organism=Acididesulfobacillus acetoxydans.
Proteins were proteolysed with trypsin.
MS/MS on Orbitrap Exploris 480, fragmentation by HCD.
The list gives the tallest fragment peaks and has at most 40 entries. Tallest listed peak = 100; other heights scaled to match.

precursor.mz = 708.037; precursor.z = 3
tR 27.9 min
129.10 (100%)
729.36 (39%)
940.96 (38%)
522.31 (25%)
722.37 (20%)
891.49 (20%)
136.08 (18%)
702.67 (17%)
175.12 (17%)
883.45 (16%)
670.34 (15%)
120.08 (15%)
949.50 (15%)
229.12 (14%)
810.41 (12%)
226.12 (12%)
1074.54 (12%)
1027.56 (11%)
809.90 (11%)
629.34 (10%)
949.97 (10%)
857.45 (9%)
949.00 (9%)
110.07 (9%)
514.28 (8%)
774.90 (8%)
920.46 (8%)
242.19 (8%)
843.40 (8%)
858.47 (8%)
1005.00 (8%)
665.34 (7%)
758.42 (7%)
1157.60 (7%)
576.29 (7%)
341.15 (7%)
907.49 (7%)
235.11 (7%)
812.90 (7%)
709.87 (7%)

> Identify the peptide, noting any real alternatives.
IKDFAEYVEGLKPEEAQR
Certainty: 99%
Close rivals: none

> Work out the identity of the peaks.
175.12 is y1 +R, 729.36 is y6, 857.45 is y7 +K, 1027.56 is y9 +GL, 514.28 is y9^2+, 709.87 is y12^2+ +YVE, 809.90 is y14^2+ +AE, 883.45 is y15^2+ +F, 940.96 is y16^2+ +D, 1005.00 is y17^2+ +K, 670.34 is y17^3+, 242.19 is b2 +IK, 120.08 is imm(F), 136.08 is imm(Y), 810.41 is y14^2+ 13C